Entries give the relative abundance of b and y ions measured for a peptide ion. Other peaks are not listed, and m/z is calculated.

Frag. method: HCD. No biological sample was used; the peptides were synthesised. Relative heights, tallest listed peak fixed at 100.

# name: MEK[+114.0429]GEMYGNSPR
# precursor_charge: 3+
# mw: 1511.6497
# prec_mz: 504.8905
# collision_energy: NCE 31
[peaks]
175.119/4.0 <y1>
261.090/6.0 <b2>
272.172/7.0 <y2>
347.169/6.0 <y6++>
359.204/10.0 <y3>
473.247/21.0 <y4>
503.228/6.0 <b3>
530.268/100.0 <y5>
560.250/12.0 <b4>
689.292/12.0 <b5>
691.312/2.0 <y11++>
693.331/47.0 <y6>
820.333/20.0 <b6>
824.372/7.0 <y7>
1010.436/5.0 <y9>
END

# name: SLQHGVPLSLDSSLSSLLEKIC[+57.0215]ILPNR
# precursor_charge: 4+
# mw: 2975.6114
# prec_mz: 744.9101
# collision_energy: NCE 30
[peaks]
175.119/8.4 <y1>
201.123/15.7 <b2>
360.195/12.0 <b7++>
386.215/47.0 <y3>
416.737/4.8 <b8++>
443.252/2.4 <y7++>
460.253/15.7 <b9++>
466.241/4.8 <b4>
499.299/22.9 <y4>
507.300/13.3 <y8++>
516.795/8.4 <b10++>
523.262/6.0 <b5>
571.821/15.7 <y9++>
574.309/15.7 <b11++>
612.383/14.5 <y5>
617.825/7.2 <b12++>
622.331/92.8 <b6>
628.363/31.3 <y10++>
661.341/4.8 <b13++>
684.905/24.1 <y11++>
717.883/4.8 <b14++>
728.421/39.8 <y12++>
753.419/4.8 <y20+++>
761.399/7.2 <b15++>
771.937/100.0 <y13++>
785.770/7.2 <y21+++>
828.479/36.1 <y14++>
832.468/27.7 <b8>
864.475/4.8 <b24+++>
871.995/25.3 <y15++>
885.497/22.9 <y7>
915.511/42.2 <y16++>
919.500/25.3 <b9>
973.025/42.2 <y17++>
1013.592/12.0 <y8>
1029.567/9.6 <y18++>
1032.584/8.4 <b10>
1073.083/8.4 <y19++>
1142.635/9.6 <y9>
1147.611/6.0 <b11>
1234.643/3.6 <b12>
1255.719/2.4 <y10>
END

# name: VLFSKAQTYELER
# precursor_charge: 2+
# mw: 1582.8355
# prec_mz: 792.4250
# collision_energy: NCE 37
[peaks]
175.119/50.0 <y1>
213.160/57.0 <b2>
569.299/14.0 <y9++>
612.815/19.0 <y10++>
686.349/15.0 <y11++>
810.399/22.0 <y6>
938.458/28.0 <y7>
1009.495/100.0 <y8>
1137.590/28.0 <y9>
1224.622/47.0 <y10>
1371.690/34.0 <y11>
END

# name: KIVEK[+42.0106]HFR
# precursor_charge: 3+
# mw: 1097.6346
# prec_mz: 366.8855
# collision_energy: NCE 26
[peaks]
175.119/17.0 <y1>
230.127/9.0 <y3++>
242.186/2.0 <b2>
315.180/39.0 <y4++>
322.187/49.0 <y2>
341.255/2.0 <b3>
379.701/25.0 <y5++>
389.235/2.0 <b6++>
429.235/100.0 <y6++>
459.246/45.0 <y3>
470.297/2.0 <b4>
485.777/70.0 <y7++>
629.352/37.0 <y4>
758.394/83.0 <y5>
857.463/24.0 <y6>
END

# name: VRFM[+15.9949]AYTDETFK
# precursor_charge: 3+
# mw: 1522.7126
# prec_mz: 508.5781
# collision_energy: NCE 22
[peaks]
147.113/2.0 <y1>
256.177/3.0 <b2>
275.644/12.0 <b4++>
294.181/2.0 <y2>
311.163/18.0 <b5++>
320.153/1.0 <y5++>
370.677/12.0 <y6++>
392.694/16.0 <b6++>
395.229/3.0 <y3>
403.245/3.0 <b3>
443.218/16.0 <b7++>
452.208/8.0 <y7++>
524.271/6.0 <y4>
550.281/10.0 <b4>
621.318/67.0 <b5>
634.779/4.0 <y10++>
639.298/30.0 <y5>
712.829/2.0 <y11++>
740.346/100.0 <y6>
784.381/11.0 <b6>
885.429/3.0 <b7>
903.409/15.0 <y7>
974.447/5.0 <y8>
END

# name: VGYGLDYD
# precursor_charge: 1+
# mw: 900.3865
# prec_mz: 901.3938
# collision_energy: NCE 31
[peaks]
157.097/8.0 <b2>
297.108/100.0 <y2>
320.160/38.7 <b3>
377.182/73.3 <b4>
412.135/29.3 <y3>
490.266/26.7 <b5>
525.219/10.7 <y4>
582.241/9.3 <y5>
605.293/41.3 <b6>
745.304/10.7 <y6>
768.356/10.7 <b7>
END

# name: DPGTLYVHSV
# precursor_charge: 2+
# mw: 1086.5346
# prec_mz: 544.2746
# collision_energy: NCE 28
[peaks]
118.086/5.0 <y1>
205.118/33.0 <y2>
213.087/73.0 <b2>
270.108/51.0 <b3>
342.177/97.0 <y3>
359.200/5.0 <y6++>
371.156/75.0 <b4>
409.724/2.0 <y7++>
438.235/10.0 <y8++>
441.246/42.0 <y4>
442.219/19.0 <b8++>
484.240/30.0 <b5>
485.735/21.0 <b9++>
486.761/96.0 <y9++>
604.309/100.0 <y5>
647.304/15.0 <b6>
717.393/87.0 <y6>
746.372/14.0 <b7>
818.441/33.0 <y7>
875.462/64.0 <y8>
883.431/5.0 <b8>
972.515/1.0 <y9>
END

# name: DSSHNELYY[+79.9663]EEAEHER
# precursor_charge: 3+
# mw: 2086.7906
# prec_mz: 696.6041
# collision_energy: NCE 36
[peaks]
175.119/53.0 <y1>
203.066/4.0 <b2>
221.114/24.0 <y3++>
304.162/31.0 <y2>
321.154/19.0 <y5++>
335.625/4.0 <b6++>
427.157/23.0 <b4>
441.220/77.0 <y3>
450.196/2.0 <y7++>
541.200/35.0 <b5>
570.263/61.0 <y4>
571.711/14.0 <y8++>
595.214/3.0 <b9++>
641.300/100.0 <y5>
653.243/31.0 <y9++>
670.243/93.0 <b6>
770.343/81.0 <y6>
783.327/86.0 <b7>
831.328/3.0 <y12++>
899.385/79.0 <y7>
899.857/3.0 <y13++>
946.390/61.0 <b8>
1142.415/56.0 <y8>
1189.420/15.0 <b9>
1305.478/17.0 <y9>
1318.462/3.0 <b10>
END